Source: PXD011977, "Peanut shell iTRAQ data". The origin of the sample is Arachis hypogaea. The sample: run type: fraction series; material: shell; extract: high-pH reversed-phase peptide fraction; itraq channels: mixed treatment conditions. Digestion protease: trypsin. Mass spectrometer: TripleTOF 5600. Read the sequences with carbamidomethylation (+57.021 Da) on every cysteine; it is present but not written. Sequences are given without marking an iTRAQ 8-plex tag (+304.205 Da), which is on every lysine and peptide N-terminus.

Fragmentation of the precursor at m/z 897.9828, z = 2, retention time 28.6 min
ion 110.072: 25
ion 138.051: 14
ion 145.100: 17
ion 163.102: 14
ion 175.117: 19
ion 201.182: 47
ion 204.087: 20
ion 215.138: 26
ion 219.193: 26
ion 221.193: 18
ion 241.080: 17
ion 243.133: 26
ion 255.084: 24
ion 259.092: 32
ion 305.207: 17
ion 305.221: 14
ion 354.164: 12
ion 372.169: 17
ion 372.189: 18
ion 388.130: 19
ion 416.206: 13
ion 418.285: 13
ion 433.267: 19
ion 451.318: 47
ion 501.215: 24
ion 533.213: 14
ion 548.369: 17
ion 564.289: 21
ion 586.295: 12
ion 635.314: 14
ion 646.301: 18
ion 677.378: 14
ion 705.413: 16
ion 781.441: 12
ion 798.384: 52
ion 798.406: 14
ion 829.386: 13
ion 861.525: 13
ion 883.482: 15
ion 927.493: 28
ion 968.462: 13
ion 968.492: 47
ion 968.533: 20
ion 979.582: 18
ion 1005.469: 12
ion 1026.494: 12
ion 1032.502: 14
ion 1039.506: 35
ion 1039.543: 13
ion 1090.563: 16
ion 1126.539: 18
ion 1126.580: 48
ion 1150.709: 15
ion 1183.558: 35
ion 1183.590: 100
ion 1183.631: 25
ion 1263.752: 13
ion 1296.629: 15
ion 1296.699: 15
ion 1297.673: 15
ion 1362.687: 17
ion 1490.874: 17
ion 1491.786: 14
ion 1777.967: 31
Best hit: QNEVISDAFVAAAR (55%)
Fragment ions: 175.117 is y1; 305.207 is intact tag; 433.267 is b1; 705.413 is y7; 1090.563 is b7; 1362.687 is y13